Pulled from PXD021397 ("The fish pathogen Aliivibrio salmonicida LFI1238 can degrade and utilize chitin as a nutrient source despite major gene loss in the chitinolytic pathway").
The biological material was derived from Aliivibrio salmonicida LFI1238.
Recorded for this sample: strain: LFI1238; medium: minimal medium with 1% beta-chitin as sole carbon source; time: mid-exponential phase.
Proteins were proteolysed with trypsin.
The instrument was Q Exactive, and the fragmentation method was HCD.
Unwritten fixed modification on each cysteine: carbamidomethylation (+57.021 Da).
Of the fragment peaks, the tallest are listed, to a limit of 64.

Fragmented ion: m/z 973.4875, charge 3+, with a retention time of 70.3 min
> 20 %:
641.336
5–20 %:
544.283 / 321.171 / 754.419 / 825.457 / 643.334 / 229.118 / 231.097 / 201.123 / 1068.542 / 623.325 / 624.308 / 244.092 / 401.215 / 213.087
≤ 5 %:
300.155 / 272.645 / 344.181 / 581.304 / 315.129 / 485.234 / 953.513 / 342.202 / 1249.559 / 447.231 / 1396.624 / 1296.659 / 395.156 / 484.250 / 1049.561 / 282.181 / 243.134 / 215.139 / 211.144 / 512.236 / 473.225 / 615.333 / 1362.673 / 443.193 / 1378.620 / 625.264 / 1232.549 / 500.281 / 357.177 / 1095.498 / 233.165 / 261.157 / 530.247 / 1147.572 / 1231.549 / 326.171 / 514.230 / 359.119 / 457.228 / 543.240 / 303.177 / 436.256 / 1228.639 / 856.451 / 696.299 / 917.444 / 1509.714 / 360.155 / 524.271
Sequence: TELEGIFNDETFLLDIDQALPPGSQR (prob. 99%)
Elemental formula: C129H200N32O45
Mass error: +2.1 ppm
Share of listed intensity explained: 85%
Cleavages seen: 17 of 25
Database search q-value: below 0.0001
From protein: Formyltetrahydrofolate deformylase (purU, B6EI15)
Position in protein: 49-74
Species: Aliivibrio salmonicida
Order not shown by the fragments: T1-E2, F7-T11, D15-I16, G23-S24, Q25-R26
Assignments: 303.177 -> y2, 447.231 -> y4, 544.283 -> y5, 272.645 -> y5++, 641.336 -> y6, 321.171 -> y6++, 754.419 -> y7, 825.457 -> y8, 953.513 -> y9, 1068.542 -> y10, 1296.659 -> y12, 231.097 -> b2, 344.181 -> b3, 473.225 -> b4, 530.247 -> b5, 643.334 -> b6, 1249.559 -> b11, 1396.624 -> b12, 1509.714 -> b13, 623.325 -> y6-H2O, 624.308 -> y6-NH3, 213.087 -> b2-H2O, 326.171 -> b3-H2O, 512.236 -> b5-H2O, 1231.549 -> b11-H2O, 1378.620 -> b12-H2O, 615.333 -> a6, 201.123 -> int. LD-CO, 211.144 -> int. LP, 215.139 -> int. EL-CO, 229.118 -> int. LD, 233.165 -> int. IF-CO, 243.134 -> int. EL, 244.092 -> int. DQ, 261.157 -> int. IF, 282.181 -> int. ALP, 300.155 -> int. LEG, 315.129 -> int. DQA, 342.202 -> int. LLD, 357.177 -> int. IDQ, 359.119 -> int. NDE, 457.228 -> int. LDID, 1232.549 -> b11-H2O isotope